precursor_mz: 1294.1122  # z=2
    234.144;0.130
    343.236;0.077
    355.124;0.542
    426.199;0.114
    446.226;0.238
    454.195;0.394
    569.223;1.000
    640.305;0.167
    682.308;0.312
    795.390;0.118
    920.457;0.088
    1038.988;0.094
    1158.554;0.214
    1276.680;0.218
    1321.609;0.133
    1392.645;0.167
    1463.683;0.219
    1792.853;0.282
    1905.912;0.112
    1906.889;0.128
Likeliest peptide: [Gln->pyro-Glu]-QDQVDILTDLAAYFEEIGHPDSK [99%]
Molecular formula: C115H171N27O41
Mass error: -1.1 ppm
Explained intensity: 87%
Bonds covered: 12 of 22
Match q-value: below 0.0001
Protein match: Spectrin alpha chain, erythrocytic 1 (SPTA1, P02549)
Location: 740-762
Stretches of unproven order: Q1-Q3, T8-L10, F14-I17, G18-H19, P20-D21, S22-K23
Matched peaks: 234.144 y2 | 355.124 b3 | 426.199 a4 | 446.226 y4 | 454.195 b4 | 569.223 b5 | 640.305 y6 | 682.308 b6 | 795.390 b7 | 1158.554 y10 | 1321.609 y11 | 1392.645 y12 | 1463.683 y13 | 1792.853 y16 | 1905.912 y17

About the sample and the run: Material from Homo sapiens was analysed. Label-free quantitative proteomics of organelle (mitochondria)-enriched fractions of retinal pigment epithelium from human donor eyes, comparing donors without AMD (Minnesota Grading System stage 1) with donors with early AMD (stage 2). The aim is to find dysregulation of the RPE mitochondrial proteome during the transition from healthy aging to early AMD. Sample conditions: material: retinal pigment epithelium, organelle-enriched fraction; clinical group: early AMD (Minnesota Grading System stage 2). Enzyme used for proteolysis: trypsin. Acquired on Orbitrap Fusion Lumos.